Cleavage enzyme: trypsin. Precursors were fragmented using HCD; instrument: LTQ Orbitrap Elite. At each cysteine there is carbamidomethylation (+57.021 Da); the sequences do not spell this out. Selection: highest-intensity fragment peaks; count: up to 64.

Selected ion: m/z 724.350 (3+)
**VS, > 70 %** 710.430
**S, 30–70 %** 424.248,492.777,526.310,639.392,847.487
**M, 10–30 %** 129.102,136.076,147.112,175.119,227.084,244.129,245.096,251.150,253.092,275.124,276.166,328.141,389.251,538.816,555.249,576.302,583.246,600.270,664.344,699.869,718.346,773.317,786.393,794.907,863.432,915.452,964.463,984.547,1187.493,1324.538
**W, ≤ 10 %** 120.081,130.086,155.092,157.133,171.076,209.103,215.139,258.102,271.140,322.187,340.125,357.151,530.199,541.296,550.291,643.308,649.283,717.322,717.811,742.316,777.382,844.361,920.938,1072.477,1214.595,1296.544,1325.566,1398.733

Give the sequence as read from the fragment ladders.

The precursor at m/z 724.350 with charge 3+ has a neutral mass of 2170.028 Da.

With water plus a proton (19.018) as the starting point, the y ladder from the C-terminus reads:
y1 175.119: +156.101 = R
y2 276.166: +101.047 = T
y3 389.251: +113.085 = L/I
y4 526.310: +137.059 = H
y5 639.392: +113.082 = L/I
y6 710.430: +71.038 = A
y7 847.487: +137.057 = H
y8 984.547: +137.060 = H
y10 1214.595: +230.048 = perhaps D + D
y12 1398.733: +184.138 = possibly A + L/I
Gap from the last y ion to MH+: 772.30 = unidentified residues

The b series is read from the N-terminus and starts from a proton (1.007):
b 244.129: +243.122 = possibly D + K, or R + S
b 583.246: +339.117 = unidentified residues
b 773.317: +190.071 = W(+3.99)
b 844.361: +71.044 = A
b 1072.477: +228.116 = possibly D + L/I, or E + V
b 1187.493: +115.016 = D

b 844.361 plus y 1214.595 differs from the neutral mass plus two protons by 113.09 = L/I
b 1072.477 plus y 1214.595 differs from the neutral mass plus two protons by 115.03 = D

Sequence with mass gaps: [gap 243.122][gap 339.117]W(+3.99)ALDDHHALHLTR. Each L may be isoleucine.

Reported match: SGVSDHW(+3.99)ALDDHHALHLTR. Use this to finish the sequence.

SGV weighs 243.122, for the gap of 243.122.
SDH weighs 339.118, for the gap of 339.117.
Peptide mass: 2170.030 Da (calculated).

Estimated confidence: 0.90
Marked peaks: 175.12 (y1); 276.17 (y2); 389.25 (y3); 526.31 (y4); 639.39 (y5); 710.43 (y6); 847.49 (y7); 424.25 (y7++); 984.55 (y8); 492.78 (y8++); 550.29 (y9++); 1214.60 (y10); 664.34 (y11++); 1398.73 (y12); 699.87 (y12++); 794.91 (y13++); 863.43 (y14++); 920.94 (y15++); 964.46 (y16++); 643.31 (y16+++); 244.13 (b3); 583.25 (b6); 773.32 (b7); 844.36 (b8); 1072.48 (b10); 1187.49 (b11); 786.39 (y13-NH3++); 555.25 (a6); 718.35 (parent-H2O+++); 209.10 (int. HA); 215.14 (int. LT); 251.15 (int. LH); 253.09 (int. DH); 275.12 (int. HH); 322.19 (int. HAL); 328.14 (int. HW(+3.99)); 340.13 (int. SDH); 530.20 (int. SDHW(+3.99))